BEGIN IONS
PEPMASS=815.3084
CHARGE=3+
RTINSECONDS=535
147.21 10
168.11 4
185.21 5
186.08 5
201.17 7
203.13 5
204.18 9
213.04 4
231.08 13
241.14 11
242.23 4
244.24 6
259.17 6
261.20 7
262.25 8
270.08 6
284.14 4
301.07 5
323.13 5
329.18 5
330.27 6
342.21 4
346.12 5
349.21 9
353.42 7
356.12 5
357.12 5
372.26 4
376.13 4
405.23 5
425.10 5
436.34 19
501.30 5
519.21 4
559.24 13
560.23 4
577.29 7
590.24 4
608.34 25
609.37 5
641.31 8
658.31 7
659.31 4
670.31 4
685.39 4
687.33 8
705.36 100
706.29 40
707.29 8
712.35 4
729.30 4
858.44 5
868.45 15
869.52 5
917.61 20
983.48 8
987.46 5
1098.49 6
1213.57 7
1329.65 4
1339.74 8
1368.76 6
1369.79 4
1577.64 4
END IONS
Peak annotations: 147.21 y1, 262.25 y2, 349.21 y3, 436.34 y4, 608.34 y6, 705.36 y7, 353.42 y7++, 868.45 y8, 983.48 y9, 231.08 b2, 658.31 b6, 987.46 b9, 244.24 y2-H2O, 590.24 y6-H2O, 687.33 y7-H2O, 213.04 b2-H2O, 342.21 b3-NH3, 641.31 b6-NH3, 712.35 b7-NH3, 203.13 a2, 609.37 y6 iso1, 706.29 y7 iso1, 869.52 y8 iso1
Sequence: DN[Deamidated]KNGQAEEEDDDDYPGDSSDK
Probability: 80%
Could also be: DNKN[Deamidated]GQAEEEDDDDYPGDSSDK (15%)
These differ only in where the modification sits.
Protein: Uncharacterized protein DDB_G0283697 isoform X1 (LOC725524, A0A7M7L7Z4)
Protein positions: 766-787
Organism: Apis mellifera

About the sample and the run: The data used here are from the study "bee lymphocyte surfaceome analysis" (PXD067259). Species of origin: Apis mellifera. Sample details: material: hemocytes; extract: cell-surface tryptic shaving peptides. For digestion, trypsin was used. The instrument in this experiment was Orbitrap Exploris 240; ions were fragmented by HCD. Low-resolution MS/MS; allow 0.5 m/z on fragment masses.